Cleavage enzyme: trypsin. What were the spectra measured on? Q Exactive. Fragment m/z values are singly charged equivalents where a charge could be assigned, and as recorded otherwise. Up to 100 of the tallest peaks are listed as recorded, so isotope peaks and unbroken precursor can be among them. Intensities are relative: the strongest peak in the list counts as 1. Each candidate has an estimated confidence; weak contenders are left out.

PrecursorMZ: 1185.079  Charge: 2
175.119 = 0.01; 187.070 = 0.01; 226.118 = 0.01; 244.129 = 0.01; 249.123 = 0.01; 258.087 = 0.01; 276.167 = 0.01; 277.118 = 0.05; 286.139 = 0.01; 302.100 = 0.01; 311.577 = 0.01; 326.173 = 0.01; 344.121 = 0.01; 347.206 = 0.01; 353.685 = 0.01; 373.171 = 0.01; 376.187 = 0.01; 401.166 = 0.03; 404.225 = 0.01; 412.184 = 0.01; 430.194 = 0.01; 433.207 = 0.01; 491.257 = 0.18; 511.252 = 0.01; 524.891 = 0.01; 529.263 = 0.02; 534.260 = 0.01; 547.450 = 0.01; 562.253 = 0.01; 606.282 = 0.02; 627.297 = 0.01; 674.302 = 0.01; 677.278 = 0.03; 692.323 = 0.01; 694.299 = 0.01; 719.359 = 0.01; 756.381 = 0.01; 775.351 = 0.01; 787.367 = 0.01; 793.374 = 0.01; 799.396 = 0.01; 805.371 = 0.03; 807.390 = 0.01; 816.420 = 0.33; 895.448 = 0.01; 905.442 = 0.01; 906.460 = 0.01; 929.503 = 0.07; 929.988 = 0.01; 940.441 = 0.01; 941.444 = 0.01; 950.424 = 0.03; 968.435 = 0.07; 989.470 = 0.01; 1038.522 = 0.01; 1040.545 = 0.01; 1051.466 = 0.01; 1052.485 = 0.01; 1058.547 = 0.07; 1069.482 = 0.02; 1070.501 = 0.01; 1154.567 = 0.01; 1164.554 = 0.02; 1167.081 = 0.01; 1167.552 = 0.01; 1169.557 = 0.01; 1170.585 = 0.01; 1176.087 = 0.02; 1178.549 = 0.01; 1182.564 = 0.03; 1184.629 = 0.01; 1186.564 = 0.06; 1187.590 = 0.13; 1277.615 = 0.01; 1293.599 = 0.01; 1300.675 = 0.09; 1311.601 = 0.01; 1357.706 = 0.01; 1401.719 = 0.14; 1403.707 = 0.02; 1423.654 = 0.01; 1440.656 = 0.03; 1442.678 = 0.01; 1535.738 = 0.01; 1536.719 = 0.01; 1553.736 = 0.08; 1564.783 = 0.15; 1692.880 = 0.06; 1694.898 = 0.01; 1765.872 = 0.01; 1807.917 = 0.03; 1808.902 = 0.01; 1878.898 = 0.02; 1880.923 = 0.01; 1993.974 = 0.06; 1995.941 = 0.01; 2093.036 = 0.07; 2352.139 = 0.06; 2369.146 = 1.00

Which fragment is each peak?
175.119 y1 +R
276.167 y2 +T
347.206 y3 +A
404.225 y4 +G
491.257 y5 +S
606.282 y6 +D
816.420 y8 +PL
929.503 y9 +I
1058.547 y10 +E
1187.590 y11 +E
1300.675 y12 +I
1401.719 y13 +T
1564.783 y14 +Y
1692.880 y15 +K
1807.917 y16 +D
1993.974 y18 +GE
2093.036 y19 +V
277.118 b2 +FE
376.187 b3 +V
433.207 b4 +G
562.253 b5 +E
677.278 b6 +D
805.371 b7 +K
968.435 b8 +Y
1069.482 b9 +T
1182.564 b10 +I
1311.601 b11 +E
1440.656 b12 +E
1553.736 b13 +I
1878.898 b16 +PLD
799.396 y8-NH3
1040.545 y10-H2O
895.448 y16-H2O 2+
787.367 b7-H2O
950.424 b8-H2O
1051.466 b9-H2O
1164.554 b10-H2O
1293.599 b11-H2O
1535.738 b13-H2O
1536.719 b13-NH3
249.123 a2
940.441 a8
1154.567 a10
2369.146 parent
187.070 internal GE
244.129 internal DK
286.139 internal EVG
302.100 internal GED
326.173 internal PLD
373.171 internal EDK
401.166 internal VGED
430.194 internal GEDK
941.444 a8 isotope

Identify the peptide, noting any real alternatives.
FEVGEDKYTIEEIPLDSGATR
Match confidence: very high, 99%

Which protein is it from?
Uncharacterized protein (NEMVEDRAFT_v1g243058, A7S5T2), residues 291 to 311 (shared; other genes: 3).

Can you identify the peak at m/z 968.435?
The identity of the m/z 968.435 peak is b8: the first 8 residues (FEVGEDKY), charge 1+.

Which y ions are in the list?
y1, y2, y3, y4, y5, y6, y8, y9, y10, y11, y12, y13, y14, y15, y16, y18 and y19.